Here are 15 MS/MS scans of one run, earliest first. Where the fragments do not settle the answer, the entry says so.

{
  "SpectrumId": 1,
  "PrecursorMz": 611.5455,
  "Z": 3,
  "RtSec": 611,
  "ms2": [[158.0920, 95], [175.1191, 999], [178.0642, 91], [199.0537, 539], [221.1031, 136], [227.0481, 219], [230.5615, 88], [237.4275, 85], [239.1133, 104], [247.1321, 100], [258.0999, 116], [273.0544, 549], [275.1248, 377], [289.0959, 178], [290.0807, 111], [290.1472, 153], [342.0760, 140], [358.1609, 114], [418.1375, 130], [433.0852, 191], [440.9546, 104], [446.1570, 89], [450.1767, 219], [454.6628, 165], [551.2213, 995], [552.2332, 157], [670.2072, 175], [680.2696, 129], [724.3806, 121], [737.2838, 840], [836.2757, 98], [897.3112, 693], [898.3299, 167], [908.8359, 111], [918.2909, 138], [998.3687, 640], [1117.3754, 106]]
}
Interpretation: C(+39.99)EC(+57.02)QHHTC(+57.02)GETC(+57.02)DR
P(correct): 75%
Could also be: none in contention
Annotated peaks: y1-NH3 at 158.0920; y1 at 175.1191; int HT-H2O at 221.1031; int HT at 239.1133; int HH-CO at 247.1321; b2 at 273.0544; int HH at 275.1248; int C(+57.02)Q at 289.0959; int EC(+57.02) at 290.0807; y2 at 290.1472; b6^2 at 418.1375; b3 at 433.0852; y3 at 450.1767; y4 at 551.2213; y5 at 680.2696; y6 at 737.2838; y7 at 897.3112; b7-H2O at 918.2909; y8 at 998.3687

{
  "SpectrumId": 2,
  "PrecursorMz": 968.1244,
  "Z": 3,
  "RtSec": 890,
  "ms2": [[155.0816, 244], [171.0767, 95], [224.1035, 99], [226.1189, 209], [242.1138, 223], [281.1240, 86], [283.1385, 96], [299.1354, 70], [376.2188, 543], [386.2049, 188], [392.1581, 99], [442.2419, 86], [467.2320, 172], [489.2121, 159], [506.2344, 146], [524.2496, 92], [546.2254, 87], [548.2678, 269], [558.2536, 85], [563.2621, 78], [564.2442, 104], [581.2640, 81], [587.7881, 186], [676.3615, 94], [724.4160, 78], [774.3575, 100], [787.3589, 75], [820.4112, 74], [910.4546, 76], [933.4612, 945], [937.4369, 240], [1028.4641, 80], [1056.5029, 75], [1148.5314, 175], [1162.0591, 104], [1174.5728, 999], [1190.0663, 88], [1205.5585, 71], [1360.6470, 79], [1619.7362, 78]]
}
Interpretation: GPSGPQGPGGPP(+15.99)GPKGNSGEP(+15.99)GAP(+15.99)GSKGDTGAK
P(correct): 30%
Could also be: GPSGPQGP(+15.99)GGPPGPKGNSGEP(+15.99)GAP(+15.99)GSKGDTGAK 5%
The fragments leave the site open.
Annotated peaks for the first candidate: b2 at 155.0816; int P(+15.99)G at 171.0767; b3-H2O at 224.1035; int PQ at 226.1189; b3 at 242.1138; b4-H2O at 281.1240; int GPQ at 283.1385; b4 at 299.1354; y4 at 376.2188; int P(+15.99)GSK at 386.2049; y10^2 at 467.2320; b6-H2O at 506.2344; b6 at 524.2496; y6 at 548.2678; int P(+15.99)GSKGD at 558.2536; b7-H2O at 563.2621; b7-NH3 at 564.2442; b7 at 581.2640; y13^2 at 587.7881; y7 at 676.3615; b10-H2O at 774.3575; y9 at 820.4112; y10 at 933.4612; y13 at 1174.5728; y27^2 at 1190.0663; y15 at 1360.6470

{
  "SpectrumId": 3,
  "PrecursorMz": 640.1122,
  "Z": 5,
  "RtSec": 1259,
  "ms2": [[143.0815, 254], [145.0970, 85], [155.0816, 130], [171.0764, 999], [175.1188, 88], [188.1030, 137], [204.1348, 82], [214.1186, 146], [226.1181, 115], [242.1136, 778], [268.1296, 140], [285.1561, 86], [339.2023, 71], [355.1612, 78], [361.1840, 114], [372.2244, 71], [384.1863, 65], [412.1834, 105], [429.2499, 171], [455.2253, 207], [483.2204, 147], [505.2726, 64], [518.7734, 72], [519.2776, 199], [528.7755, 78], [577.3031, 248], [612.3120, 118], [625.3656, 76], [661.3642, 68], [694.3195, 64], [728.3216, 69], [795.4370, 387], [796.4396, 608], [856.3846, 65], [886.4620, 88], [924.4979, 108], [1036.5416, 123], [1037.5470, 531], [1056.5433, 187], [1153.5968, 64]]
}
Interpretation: unidentified

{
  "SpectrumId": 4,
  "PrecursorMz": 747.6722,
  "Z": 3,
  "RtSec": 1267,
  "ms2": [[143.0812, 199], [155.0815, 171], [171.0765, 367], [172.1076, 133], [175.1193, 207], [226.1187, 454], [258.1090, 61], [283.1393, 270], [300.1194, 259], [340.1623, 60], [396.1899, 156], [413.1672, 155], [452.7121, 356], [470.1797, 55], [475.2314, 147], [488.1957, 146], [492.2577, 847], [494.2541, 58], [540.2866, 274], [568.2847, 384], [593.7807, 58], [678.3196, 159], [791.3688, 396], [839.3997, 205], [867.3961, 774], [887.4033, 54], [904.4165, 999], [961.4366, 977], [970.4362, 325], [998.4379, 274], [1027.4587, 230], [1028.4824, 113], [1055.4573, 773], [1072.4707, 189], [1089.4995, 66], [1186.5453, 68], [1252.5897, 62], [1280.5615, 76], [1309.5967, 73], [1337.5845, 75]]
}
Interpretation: RGP(+15.99)P(+15.99)GAP(+15.99)GEMGPQGP(+15.99)P(+15.99)GEP(+15.99)GFR
P(correct): 70%
Could also be: none in contention
Annotated peaks: int GP(+15.99)-CO at 143.0812; int GP at 155.0815; int GP(+15.99) at 171.0765; y1 at 175.1193; int PQ at 226.1187; int GPQ at 283.1393; int P(+15.99)GE at 300.1194; int GPQG at 340.1623; y7^2 at 396.1899; int P(+15.99)P(+15.99)GE at 413.1672; y8^2 at 452.7121; y4-NH3 at 475.2314; y4 at 492.2577; a6 at 540.2866; b6 at 568.2847; y11^2 at 593.7807; y6 at 678.3196; y7 at 791.3688; a9 at 839.3997; b9 at 867.3961; y8 at 904.4165; y9 at 961.4366; a10 at 970.4362; b10 at 998.4379; a11 at 1027.4587; b11 at 1055.4573; y10-NH3 at 1072.4707; y10 at 1089.4995; y11 at 1186.5453; b13 at 1280.5615; a14 at 1309.5967; b14 at 1337.5845

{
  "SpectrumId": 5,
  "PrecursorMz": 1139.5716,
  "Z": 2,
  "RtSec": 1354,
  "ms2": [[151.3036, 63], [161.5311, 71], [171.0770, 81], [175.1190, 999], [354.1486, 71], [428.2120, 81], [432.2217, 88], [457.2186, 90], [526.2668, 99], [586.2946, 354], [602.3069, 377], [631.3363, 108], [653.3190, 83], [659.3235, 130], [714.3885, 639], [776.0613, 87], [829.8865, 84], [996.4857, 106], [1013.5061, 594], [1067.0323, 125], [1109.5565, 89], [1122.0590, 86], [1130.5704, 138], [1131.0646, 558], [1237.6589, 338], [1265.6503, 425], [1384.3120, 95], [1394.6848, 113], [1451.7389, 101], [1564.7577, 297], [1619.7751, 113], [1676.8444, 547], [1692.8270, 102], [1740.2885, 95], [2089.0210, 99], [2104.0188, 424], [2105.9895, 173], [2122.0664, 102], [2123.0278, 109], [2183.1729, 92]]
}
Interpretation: GAP(+15.99)GFRGPAGPNGIP(+15.99)GEKGPAGER
P(correct): 35%
Could also be: none in contention
Annotated peaks: int P(+15.99)G at 171.0770; y1 at 175.1190; int P(+15.99)GEK at 428.2120; y4 at 432.2217; y6 at 586.2946; b6 at 602.3069; a7 at 631.3363; b7 at 659.3235; y7 at 714.3885; y10-NH3 at 996.4857; y10 at 1013.5061; y22-NH3^2 at 1067.0323; y11-NH3 at 1109.5565; p-H2O^2 at 1130.5704; p-NH3^2 at 1131.0646; b14 at 1265.6503; y14 at 1394.6848; y15 at 1451.7389; b17 at 1564.7577; y18 at 1676.8444; b18 at 1692.8270; b23 at 2104.0188

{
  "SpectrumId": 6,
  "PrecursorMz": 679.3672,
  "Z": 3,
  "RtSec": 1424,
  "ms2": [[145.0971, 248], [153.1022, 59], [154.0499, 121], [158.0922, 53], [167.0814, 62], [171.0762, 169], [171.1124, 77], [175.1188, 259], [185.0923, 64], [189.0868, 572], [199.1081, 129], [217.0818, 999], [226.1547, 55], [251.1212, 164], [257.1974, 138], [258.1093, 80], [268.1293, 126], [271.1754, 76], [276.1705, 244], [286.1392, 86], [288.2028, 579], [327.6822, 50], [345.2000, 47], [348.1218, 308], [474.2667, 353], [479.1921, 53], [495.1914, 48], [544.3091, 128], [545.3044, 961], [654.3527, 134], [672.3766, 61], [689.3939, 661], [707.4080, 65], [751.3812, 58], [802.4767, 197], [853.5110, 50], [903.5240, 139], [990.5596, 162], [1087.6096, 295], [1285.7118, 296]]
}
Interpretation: not identified

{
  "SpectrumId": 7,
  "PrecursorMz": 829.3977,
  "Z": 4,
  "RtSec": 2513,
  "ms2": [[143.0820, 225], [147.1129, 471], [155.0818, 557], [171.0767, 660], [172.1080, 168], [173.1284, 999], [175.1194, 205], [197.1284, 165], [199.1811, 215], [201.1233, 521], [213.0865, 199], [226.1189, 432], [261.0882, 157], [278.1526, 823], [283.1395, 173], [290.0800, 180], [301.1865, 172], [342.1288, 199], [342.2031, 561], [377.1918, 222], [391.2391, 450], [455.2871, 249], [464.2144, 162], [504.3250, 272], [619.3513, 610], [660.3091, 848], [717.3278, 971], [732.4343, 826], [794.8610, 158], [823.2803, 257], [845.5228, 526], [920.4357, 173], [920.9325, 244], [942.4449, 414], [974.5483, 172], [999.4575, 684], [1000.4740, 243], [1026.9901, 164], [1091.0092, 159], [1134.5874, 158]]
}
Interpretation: GYRGPEGPQGPP(+15.99)GHQGPPGPDEC(+57.02)EILDIIMK
P(correct): 60%
Could also be: GYRGPEGPQGPPGHQGPP(+15.99)GPDEC(+57.02)EILDIIMK 5%
The fragments leave the site open.
Annotated peaks for the first candidate: int P(+15.99)G-CO at 143.0820; y1 at 147.1129; int GP at 155.0818; int P(+15.99)G at 171.0767; int PD at 213.0865; int PQ at 226.1189; y2 at 278.1526; int GPQ at 283.1395; int EC(+57.02) at 290.0800; int PDE at 342.1288; int ILD at 342.2031; b3 at 377.1918; y3 at 391.2391; int ILDI at 455.2871; int PPGPD at 464.2144; y4 at 504.3250; y5 at 619.3513; b6 at 660.3091; b7 at 717.3278; y6 at 732.4343; b16^2 at 794.8610; y7 at 845.5228; b19^2 at 920.4357; b19^2 iso1 at 920.9325; b9 at 942.4449; y8 at 974.5483; b10 at 999.4575; b22^2 at 1091.0092; y9 at 1134.5874

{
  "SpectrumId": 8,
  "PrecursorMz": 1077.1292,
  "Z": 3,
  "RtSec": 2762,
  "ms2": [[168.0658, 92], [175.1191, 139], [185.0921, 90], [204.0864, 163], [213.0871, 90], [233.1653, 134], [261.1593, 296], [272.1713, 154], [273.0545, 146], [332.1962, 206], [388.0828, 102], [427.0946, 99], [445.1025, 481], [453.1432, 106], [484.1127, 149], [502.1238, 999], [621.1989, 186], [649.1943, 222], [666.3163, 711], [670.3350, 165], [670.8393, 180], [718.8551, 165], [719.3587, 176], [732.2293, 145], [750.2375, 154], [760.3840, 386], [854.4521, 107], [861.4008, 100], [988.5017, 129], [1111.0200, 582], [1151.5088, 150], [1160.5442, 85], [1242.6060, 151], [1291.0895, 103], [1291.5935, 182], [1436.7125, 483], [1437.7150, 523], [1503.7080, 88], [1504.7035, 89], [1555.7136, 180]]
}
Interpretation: C(+39.99)EDGGFTC(+57.02)VPLC(+57.02)SEDVRLPSWDC(+57.02)PHPR
P(correct): 75%
Could also be: none in contention
Annotated peaks: y1 at 175.1191; int PS at 185.0921; y2 at 272.1713; b2 at 273.0545; b3 at 388.0828; b4-H2O at 427.0946; b4 at 445.1025; b5-H2O at 484.1127; b5 at 502.1238; a6 at 621.1989; b6 at 649.1943; y5 at 666.3163; b7-H2O at 732.2293; b7 at 750.2375; y12^2 at 760.3840; y18^2 at 1111.0200; y9 at 1151.5088; y19^2 at 1160.5442; y21^2 at 1291.0895; y21^2 iso1 at 1291.5935

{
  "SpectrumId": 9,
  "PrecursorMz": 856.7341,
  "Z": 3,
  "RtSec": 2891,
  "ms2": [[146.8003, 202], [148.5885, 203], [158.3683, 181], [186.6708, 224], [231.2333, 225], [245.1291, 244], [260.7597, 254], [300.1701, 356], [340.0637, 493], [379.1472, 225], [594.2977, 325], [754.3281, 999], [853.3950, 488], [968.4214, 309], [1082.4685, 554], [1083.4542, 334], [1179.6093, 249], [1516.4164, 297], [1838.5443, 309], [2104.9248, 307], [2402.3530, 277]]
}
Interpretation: KFSTMPFLFC(+57.02)NINN(+0.98)VC(+57.02)NFASR
P(correct): 90%
Could also be: none in contention
Mods: carbamidomethylation on C10, deamidation on N14 and carbamidomethylation on C16
Taxon: Homo sapiens
Annotated peaks: int PF at 245.1291; y5 at 594.2977; y6 at 754.3281; y7 at 853.3950; y8 at 968.4214; y9 at 1082.4685; y17 at 2104.9248

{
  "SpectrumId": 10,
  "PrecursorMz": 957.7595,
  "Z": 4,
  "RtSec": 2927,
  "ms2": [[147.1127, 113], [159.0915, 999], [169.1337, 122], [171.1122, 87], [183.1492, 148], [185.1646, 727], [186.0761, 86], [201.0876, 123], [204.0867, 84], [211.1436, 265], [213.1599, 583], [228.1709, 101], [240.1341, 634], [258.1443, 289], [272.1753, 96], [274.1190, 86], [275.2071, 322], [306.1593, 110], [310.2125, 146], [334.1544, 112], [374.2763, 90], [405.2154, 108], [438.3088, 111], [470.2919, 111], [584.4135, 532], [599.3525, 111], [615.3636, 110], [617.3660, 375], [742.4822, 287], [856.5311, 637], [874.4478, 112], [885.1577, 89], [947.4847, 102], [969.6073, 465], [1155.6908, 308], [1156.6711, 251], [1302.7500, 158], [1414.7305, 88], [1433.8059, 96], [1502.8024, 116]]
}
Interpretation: VIEKFPAPVHIC(+57.02)VSWESSSGIAEFWINGTPLVKK selected as M+2
P(correct): 90%
Could also be: none in contention
Mods: carbamidomethylation on C12
Taxon: Homo sapiens
Annotated peaks: y1 at 147.1127; W immonium at 159.0915; int GI at 171.1122; int PL-CO at 183.1492; a2 at 185.1646; int AE at 201.0876; int PL at 211.1436; b2 at 213.1599; int VK at 228.1709; int EK-H2O at 240.1341; int EK at 258.1443; int SW at 274.1190; y2 at 275.2071; int FW-CO at 306.1593; int PLV at 310.2125; int FW at 334.1544; y3 at 374.2763; int EKF at 405.2154; int PLVK at 438.3088; y5 at 584.4135; b5-H2O at 599.3525; int PAPVHI at 615.3636; b5 at 617.3660; y7 at 742.4822; y8 at 856.5311; y9 at 969.6073; y10 at 1155.6908; y11 at 1302.7500

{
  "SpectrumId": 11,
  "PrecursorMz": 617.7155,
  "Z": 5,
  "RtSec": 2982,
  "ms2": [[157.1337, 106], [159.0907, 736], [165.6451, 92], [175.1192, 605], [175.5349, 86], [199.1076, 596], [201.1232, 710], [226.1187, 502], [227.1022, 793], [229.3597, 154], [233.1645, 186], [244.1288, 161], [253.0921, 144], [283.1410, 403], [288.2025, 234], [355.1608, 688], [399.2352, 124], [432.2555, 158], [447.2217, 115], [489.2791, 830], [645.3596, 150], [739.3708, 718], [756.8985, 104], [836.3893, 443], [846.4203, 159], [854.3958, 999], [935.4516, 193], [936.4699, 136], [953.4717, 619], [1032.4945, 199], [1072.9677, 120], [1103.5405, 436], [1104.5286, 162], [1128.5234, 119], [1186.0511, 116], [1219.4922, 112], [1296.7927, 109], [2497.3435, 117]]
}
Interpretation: FLVHDSFWALPEQFLGNKVDSYGGSLR selected as M+2
P(correct): 85%
Could also be: none in contention
Mods: none
Taxon: Homo sapiens
Annotated peaks: W immonium at 159.0907; y1 at 175.1192; int PE-CO at 199.1076; int SL at 201.1232; int PE at 227.1022; a2 at 233.1645; int HD at 253.0921; y2 at 288.2025; int PEQ at 355.1608; int GNKV at 399.2352; y4 at 432.2555; y5 at 489.2791; y7 at 739.3708; y14^2 at 756.8985; y8-H2O at 836.3893; b7 at 846.4203; y8 at 854.3958; y9-H2O at 935.4516; y9 at 953.4717; b8 at 1032.4945; b9 at 1103.5405

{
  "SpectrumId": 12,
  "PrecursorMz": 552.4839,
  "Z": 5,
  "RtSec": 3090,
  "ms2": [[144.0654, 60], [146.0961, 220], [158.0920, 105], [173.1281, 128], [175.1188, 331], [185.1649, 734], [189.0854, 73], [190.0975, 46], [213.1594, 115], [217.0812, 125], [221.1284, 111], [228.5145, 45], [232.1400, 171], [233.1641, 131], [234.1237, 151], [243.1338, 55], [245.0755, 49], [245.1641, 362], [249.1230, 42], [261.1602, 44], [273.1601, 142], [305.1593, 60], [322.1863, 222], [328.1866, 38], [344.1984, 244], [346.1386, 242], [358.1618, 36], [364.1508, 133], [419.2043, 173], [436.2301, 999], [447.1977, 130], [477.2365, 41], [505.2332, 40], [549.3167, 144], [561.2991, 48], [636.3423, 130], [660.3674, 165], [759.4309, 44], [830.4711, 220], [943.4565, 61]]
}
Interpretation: LVDTFLEDVKNLYHSEAFSINFR selected as M+1
P(correct): 85%
Could also be: none in contention
Mods: none
Taxon: Bos taurus
Annotated peaks: y1-NH3 at 158.0920; y1 at 175.1188; a2 at 185.1649; int DT-CO at 189.0854; b2 at 213.1594; int DT at 217.0812; int TF-CO at 221.1284; int FL-CO at 233.1641; int LE at 243.1338; int ED at 245.0755; int TF at 249.1230; int FL at 261.1602; y2-NH3 at 305.1593; y2 at 322.1863; b3 at 328.1866; int DTF-H2O at 346.1386; int LED at 358.1618; int DTF at 364.1508; y3-NH3 at 419.2043; y3 at 436.2301; int DTFL at 477.2365; y4 at 549.3167; y5 at 636.3423

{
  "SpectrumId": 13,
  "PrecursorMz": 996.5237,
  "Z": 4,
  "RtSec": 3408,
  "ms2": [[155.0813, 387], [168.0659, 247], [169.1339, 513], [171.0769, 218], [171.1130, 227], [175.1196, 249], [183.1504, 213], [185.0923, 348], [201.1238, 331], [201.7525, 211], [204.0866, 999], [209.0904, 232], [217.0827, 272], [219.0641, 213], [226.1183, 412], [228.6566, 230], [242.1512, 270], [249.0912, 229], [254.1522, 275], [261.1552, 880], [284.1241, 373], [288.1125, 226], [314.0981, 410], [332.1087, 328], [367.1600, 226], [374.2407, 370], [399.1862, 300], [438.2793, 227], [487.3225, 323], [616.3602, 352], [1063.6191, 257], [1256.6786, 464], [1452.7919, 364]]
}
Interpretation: ESDIM(+15.99)TTNGVIHVVDKLLYPADTPVGNDQLLEILNK selected as M+2
P(correct): 30%
Could also be: ESDIMTTNGVIHVVDKLLYP(+15.99)ADTPVGNDQLLEILNK selected as M+2 20%
The fragments leave the site open.
Annotated peaks for the first candidate: b2 at 217.0827; y2 at 261.1552; int PAD at 284.1241; b3-H2O at 314.0981; b3 at 332.1087; y3 at 374.2407; y4 at 487.3225; y5 at 616.3602; y11 at 1256.6786; y13 at 1452.7919

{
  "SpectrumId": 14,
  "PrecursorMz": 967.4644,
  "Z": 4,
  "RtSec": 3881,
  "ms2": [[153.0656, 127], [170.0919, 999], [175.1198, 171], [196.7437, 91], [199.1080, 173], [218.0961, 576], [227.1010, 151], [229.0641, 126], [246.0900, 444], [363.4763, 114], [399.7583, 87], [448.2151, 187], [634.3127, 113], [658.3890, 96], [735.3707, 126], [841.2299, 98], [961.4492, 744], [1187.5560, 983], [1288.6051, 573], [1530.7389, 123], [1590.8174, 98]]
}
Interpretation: NMGSAEFEDIRAFLGALLDHFEITPEPETSVTGDR selected as M+2
P(correct): 85%
Could also be: none in contention
Mods: none
Taxon: Homo sapiens
Annotated peaks: y1 at 175.1198; int TP at 199.1080; a2 at 218.0961; int PE at 227.1010; b2-NH3 at 229.0641; b2 at 246.0900; y4 at 448.2151; y6 at 634.3127; y7 at 735.3707; y9 at 961.4492; y11 at 1187.5560; y12 at 1288.6051; y14 at 1530.7389

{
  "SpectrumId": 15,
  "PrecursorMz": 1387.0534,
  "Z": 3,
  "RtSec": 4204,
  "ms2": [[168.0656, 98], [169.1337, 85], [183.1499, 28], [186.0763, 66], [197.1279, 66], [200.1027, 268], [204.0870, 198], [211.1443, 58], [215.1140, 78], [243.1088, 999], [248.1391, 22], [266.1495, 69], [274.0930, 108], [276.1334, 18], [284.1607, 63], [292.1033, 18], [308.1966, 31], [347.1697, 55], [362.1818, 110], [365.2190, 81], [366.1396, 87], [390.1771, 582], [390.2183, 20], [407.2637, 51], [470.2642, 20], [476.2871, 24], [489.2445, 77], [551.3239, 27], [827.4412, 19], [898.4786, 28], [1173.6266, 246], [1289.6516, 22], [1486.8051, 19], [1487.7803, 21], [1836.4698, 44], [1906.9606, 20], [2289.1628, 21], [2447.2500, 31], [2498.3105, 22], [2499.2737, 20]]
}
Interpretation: (+43.01)-AQFVPLPVSVSVEFAVAATDC(+57.02)IAKEVVDPTKC(+57.02)NLLAEK
P(correct): 35%
Could also be: none in contention
Annotated peaks: int VP-CO at 169.1337; int PL-CO at 183.1499; int VP at 197.1279; int PL at 211.1443; a2 at 215.1140; b2 at 243.1088; int QF-CO at 248.1391; int PVS-H2O at 266.1495; int QF at 276.1334; int PVS at 284.1607; int PLP at 308.1966; a3 at 362.1818; b3 at 390.1771; int VPLP at 407.2637; b4 at 489.2445; y10 at 1173.6266; y13 at 1486.8051

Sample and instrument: The sample was sourced from Homo sapiens. Recorded for this sample: clinical group: healthy. Proteins were cut into peptides with trypsin. The mass spectrometer used was Q Exactive, with HCD as the fragmentation method.